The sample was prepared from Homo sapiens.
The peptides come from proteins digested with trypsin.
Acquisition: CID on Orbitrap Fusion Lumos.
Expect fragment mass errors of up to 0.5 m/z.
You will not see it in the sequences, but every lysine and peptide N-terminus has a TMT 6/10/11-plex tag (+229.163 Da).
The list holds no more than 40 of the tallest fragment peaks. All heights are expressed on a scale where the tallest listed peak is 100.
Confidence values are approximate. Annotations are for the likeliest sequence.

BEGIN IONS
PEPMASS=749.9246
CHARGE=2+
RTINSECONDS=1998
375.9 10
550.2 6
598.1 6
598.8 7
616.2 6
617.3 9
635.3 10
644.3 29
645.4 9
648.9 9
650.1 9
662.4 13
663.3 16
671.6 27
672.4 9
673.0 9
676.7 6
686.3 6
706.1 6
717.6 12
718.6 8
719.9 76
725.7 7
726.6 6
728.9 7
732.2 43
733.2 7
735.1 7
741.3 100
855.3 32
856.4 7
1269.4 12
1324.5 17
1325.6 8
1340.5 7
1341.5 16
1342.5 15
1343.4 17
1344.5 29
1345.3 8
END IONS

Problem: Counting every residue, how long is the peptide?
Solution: Number of residues: 9.

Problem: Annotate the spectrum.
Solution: 616.2 a2 | 644.3 b2 | 645.4 b2 isotope | 855.3 y7 | 856.4 y7 isotope | 1324.5 b8 | 1325.6 b8 isotope

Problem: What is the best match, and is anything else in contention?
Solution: GKPGYFSER (0.85)

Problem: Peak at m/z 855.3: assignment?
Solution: Peak m/z 855.3 -> y7: the last 7 residues (PGYFSER), charge 1+.

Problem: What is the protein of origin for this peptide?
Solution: ATP-dependent RNA helicase DDX3Y (DDX3Y, O15523), residues 79 to 87.